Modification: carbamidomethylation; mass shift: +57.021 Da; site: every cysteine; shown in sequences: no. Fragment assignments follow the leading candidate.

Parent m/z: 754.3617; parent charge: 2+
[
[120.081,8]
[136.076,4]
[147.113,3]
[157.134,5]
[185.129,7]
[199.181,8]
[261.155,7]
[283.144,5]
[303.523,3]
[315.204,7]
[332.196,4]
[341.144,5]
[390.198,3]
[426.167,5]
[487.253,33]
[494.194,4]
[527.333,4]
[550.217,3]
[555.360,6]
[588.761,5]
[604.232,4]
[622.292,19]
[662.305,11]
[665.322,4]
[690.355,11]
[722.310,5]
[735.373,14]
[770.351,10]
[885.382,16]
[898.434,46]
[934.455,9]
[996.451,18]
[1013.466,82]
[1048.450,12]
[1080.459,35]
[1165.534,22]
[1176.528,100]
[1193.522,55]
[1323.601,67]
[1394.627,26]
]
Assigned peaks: no assignments
Best candidate: no reliable match

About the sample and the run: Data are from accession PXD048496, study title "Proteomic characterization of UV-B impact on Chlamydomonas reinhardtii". Sample origin: Chlamydomonas reinhardtii. Digested with trypsin. Data were collected on Q Exactive HF.